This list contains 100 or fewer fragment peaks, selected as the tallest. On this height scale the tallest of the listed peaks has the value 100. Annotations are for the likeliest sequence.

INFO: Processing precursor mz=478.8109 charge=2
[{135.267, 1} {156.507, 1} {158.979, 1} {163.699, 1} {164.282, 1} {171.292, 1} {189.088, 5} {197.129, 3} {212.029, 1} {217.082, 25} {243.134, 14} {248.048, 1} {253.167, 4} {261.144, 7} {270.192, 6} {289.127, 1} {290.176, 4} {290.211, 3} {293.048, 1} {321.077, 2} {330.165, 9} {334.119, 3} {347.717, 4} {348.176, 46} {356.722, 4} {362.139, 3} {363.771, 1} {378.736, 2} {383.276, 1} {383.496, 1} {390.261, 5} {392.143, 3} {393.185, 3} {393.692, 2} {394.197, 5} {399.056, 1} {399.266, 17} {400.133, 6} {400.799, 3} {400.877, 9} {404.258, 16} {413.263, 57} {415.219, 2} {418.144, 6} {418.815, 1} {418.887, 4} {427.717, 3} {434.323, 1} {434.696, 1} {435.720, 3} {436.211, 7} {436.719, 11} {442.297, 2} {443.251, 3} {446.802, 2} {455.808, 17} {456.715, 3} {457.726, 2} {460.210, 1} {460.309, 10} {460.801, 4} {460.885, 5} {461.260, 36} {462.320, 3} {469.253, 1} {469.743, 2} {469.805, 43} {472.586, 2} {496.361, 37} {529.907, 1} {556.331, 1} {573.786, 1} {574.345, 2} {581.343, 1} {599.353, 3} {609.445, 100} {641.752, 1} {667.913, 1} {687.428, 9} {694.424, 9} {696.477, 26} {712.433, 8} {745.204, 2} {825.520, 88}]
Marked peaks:
189.088 int SE-CO
217.082 int SE
243.134 y2-H2O
253.167 b2-NH3
261.144 y2
270.192 b2
330.165 y3-H2O
348.176 y3
383.276 b3
404.258 b7-H2O++
413.263 b7++
443.251 y4-H2O
461.260 y4
469.805 p-H2O++
496.361 b4
556.331 y5-H2O
574.345 y5
609.445 b5
687.428 y6
696.477 b6
825.520 b7
Candidates:
#1 LRLIISEL, very high
Modifications: none; Elemental formula: C44H81N11O12; Error: +0.7 ppm; Matched intensity: 71%; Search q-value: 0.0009; Source protein: Proteasome activator complex subunit 3 (PSME3, P61289); Residues: 217-224; Taxon: Homo sapiens

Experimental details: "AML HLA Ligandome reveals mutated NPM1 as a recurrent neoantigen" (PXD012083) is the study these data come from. Organism: Homo sapiens. Experimental condition: material: peripheral blood mononuclear cells; clinical group: acute myeloid leukemia; extract: HLA-bound peptides (immunoprecipitation). There was no protease digestion in this experiment. Fragmentation by CID.